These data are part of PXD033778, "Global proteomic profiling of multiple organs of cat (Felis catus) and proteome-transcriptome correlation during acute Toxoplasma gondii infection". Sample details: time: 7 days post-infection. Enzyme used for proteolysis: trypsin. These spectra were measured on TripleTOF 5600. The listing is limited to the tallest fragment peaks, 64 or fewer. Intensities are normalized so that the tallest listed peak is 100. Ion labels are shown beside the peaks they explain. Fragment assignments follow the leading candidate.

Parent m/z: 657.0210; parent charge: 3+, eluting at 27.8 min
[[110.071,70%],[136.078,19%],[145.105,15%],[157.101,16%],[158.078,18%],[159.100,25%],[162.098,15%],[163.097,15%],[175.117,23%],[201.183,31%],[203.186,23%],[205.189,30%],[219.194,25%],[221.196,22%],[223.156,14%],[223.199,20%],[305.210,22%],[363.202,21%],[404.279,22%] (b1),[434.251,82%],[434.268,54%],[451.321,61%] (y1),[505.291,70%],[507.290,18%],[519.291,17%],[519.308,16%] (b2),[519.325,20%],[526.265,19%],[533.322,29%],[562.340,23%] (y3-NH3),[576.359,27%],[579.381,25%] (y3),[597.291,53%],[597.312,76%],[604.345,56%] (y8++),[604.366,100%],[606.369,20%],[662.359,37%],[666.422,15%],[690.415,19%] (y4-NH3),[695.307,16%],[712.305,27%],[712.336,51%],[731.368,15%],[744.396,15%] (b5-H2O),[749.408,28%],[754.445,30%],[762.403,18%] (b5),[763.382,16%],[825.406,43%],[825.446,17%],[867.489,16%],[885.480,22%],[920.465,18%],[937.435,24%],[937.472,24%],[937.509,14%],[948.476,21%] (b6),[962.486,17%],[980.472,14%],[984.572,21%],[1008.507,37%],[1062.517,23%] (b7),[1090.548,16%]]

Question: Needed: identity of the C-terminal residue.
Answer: Lysine, K.

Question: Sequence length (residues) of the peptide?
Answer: It has 13 residues.

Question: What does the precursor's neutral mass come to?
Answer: Applying (m/z − 1.00728) × 3 yields 1968.041 Da.

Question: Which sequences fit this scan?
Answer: {"(itraq8)-VDEGGWNTVQGAK(itraq8)": "confident"}

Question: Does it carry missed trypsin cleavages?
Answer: Zero missed sites.

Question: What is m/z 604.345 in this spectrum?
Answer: At m/z 604.345 the ion is y8++, which denotes the last 8 residues (WNTVQGAK), charge 2+.

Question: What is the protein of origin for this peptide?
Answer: Eukaryotic translation initiation factor 4 gamma 3 (EIF4G3, A0ABI8ALN3), residues 1276 to 1288.